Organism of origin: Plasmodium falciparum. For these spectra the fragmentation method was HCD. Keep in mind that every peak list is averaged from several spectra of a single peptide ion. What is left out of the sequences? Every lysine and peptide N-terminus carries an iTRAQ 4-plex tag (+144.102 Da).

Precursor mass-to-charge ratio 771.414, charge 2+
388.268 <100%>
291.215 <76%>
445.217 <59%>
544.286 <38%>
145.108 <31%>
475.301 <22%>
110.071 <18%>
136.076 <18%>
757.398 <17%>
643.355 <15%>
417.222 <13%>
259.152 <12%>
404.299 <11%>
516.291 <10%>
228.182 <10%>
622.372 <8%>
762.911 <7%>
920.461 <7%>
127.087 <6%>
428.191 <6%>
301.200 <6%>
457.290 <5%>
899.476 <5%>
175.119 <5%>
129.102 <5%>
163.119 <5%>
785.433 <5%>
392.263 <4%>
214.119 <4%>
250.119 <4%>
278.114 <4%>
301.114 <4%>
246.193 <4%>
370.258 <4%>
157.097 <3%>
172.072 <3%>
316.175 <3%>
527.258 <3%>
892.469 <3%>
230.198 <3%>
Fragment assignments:
291.22 y1 +K
388.27 y2 +P
475.30 y3 +S
622.37 y4 +F
785.43 y5 +Y
899.48 y6 +N
259.15 b1 +N
316.18 b2 +G
445.22 b3 +E
544.29 b4 +V
643.36 b5 +V
757.40 b6 +N
920.46 b7 +Y
370.26 y2-H2O
457.29 y3-H2O
428.19 b3-NH3
527.26 b4-NH3
417.22 a3
516.29 a4
892.47 a7
214.12 int(VN)
250.12 int(NY-CO)
278.11 int(NY)
136.08 Y immonium
145.11 cleaved tag
What it could be:
#1 NGEVVNYFSPK, probability 99%
Modified residues: only the fixed ones; Theoretical neutral mass: 1540.8129 Da; Intensity explained: 83%; Residues the ladder does not order: none